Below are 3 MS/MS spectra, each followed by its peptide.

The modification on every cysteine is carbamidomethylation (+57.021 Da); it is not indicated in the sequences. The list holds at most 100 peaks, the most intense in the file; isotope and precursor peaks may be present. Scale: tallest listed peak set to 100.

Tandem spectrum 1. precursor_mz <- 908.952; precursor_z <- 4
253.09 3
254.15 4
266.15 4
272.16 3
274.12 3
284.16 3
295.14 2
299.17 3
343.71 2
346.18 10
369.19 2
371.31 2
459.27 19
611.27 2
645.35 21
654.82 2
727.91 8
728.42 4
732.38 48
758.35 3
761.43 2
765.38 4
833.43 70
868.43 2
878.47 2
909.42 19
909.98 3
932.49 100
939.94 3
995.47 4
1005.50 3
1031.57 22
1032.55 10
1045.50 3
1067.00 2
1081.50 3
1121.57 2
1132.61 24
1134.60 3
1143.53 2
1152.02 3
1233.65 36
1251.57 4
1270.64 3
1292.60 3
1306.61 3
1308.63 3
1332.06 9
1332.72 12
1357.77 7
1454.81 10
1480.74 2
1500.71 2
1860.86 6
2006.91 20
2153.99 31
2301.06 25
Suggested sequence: HDKPGLLSM[Oxidation]ANAGPNTNGSQFFVTTVVTSWLNGR [fairly high, 90%]
Matched intensity: 76%
Protein's organism: Verticillium dahliae
Precursor neutral mass: 3631.779 Da
Explained peaks: 346.18 -> y3; 459.27 -> y4; 645.35 -> y5; 732.38 -> y6; 833.43 -> y7; 932.49 -> y8; 1031.57 -> y9; 1132.61 -> y10; 1233.65 -> y11; 1332.72 -> y12; 253.09 -> b2; 761.43 -> b7; 1308.63 -> b13; 654.82 -> b13++; 939.94 -> b19++; 2006.91 -> b20; 2153.99 -> b21; 2301.06 -> b22; 1860.86 -> b19-H2O; 1292.60 -> b25-H2O++; 274.12 -> internal-SW; 295.14 -> internal-FF

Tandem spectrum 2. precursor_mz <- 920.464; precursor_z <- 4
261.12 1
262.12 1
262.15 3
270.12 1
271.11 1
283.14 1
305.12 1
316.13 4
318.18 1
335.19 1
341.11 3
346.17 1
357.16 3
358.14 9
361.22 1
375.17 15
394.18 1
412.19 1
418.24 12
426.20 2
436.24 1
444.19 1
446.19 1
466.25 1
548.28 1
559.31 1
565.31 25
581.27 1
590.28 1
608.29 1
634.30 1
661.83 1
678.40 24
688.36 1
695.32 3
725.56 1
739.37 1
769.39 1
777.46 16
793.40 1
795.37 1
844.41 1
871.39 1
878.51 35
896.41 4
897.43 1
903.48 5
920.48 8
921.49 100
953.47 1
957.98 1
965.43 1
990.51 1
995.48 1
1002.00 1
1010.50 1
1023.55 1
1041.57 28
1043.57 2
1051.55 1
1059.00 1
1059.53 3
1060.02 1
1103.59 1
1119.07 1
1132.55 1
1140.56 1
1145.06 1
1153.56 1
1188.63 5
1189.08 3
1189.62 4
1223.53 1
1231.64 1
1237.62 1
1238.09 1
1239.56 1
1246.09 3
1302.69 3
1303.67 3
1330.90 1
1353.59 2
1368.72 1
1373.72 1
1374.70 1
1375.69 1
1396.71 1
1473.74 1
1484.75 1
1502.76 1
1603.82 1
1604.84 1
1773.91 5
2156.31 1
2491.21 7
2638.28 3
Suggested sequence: NPYPNVDAHSGVLLQHYGLTEANFYTVLFGVSR [high, 99%]
Matched intensity: 53%
Protein's organism: Verticillium dahliae
Precursor neutral mass: 3677.827 Da
Explained peaks: 262.15 -> y2; 361.22 -> y3; 418.24 -> y4; 565.31 -> y5; 678.40 -> y6; 777.46 -> y7; 878.51 -> y8; 1041.57 -> y9; 1188.63 -> y10; 1302.69 -> y11; 1373.72 -> y12; 1502.76 -> y13; 1603.82 -> y14; 1773.91 -> y16; 375.17 -> b3; 871.39 -> b8; 739.37 -> b14++; 953.47 -> b17++; 1153.56 -> b21++; 769.39 -> b21+++; 1189.08 -> b22++; 2491.21 -> b23; 1246.09 -> b23++; 2638.28 -> b24; 548.28 -> y5-NH3; 1023.55 -> y9-H2O; 1484.75 -> y13-H2O; 793.40 -> y14-H2O++; 357.16 -> b3-H2O; 358.14 -> b3-NH3; 1145.06 -> b21-NH3++; 261.12 -> internal-PY; 318.18 -> internal-LFG; 426.20 -> internal-PNVD

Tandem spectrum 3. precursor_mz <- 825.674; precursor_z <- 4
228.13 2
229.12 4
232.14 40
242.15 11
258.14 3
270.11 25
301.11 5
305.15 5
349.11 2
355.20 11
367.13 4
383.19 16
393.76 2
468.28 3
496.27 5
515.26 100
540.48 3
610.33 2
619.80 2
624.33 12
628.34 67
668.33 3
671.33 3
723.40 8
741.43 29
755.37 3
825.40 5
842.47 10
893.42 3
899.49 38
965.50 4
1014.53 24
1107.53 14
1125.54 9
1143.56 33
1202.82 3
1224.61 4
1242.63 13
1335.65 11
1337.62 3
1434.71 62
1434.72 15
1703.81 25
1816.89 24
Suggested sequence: DGQLKEVEAHEVVPGDILQVEDGTIIPADGR [high, 99%]
Matched intensity: 83%
Protein's organism: Verticillium dahliae
Precursor neutral mass: 3298.667 Da
Explained peaks: 232.14 -> y2; 515.26 -> y5; 258.14 -> y5++; 628.34 -> y6; 741.43 -> y7; 842.47 -> y8; 899.49 -> y9; 1014.53 -> y10; 1143.56 -> y11; 1242.63 -> y12; 301.11 -> b3; 671.33 -> b6; 1107.53 -> b10; 1335.65 -> b12; 668.33 -> b12++; 1434.72 -> b13; 1703.81 -> b16; 1816.89 -> b17; 965.50 -> b18++; 610.33 -> y6-H2O; 723.40 -> y7-H2O; 1125.54 -> y11-H2O; 1224.61 -> y12-H2O; 228.13 -> internal-QV; 229.12 -> internal-EV; 242.15 -> internal-QL; 270.11 -> internal-PGD; 383.19 -> internal-PGDI; 496.27 -> internal-PGDIL; 624.33 -> internal-PGDILQ

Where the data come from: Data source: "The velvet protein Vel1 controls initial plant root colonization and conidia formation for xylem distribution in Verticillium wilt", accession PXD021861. The sample derives from Verticillium dahliae JR2. Experimental condition: strain: JR2; material: mycelium; medium: potato dextrose medium; time: 72 h growth; extract: GFP-Trap affinity pull-down. Protease for the digest: trypsin. The mass spectrometer was Q Exactive HF. Processing: isotope clusters collapsed and converted to charge 1; other peaks left as measured.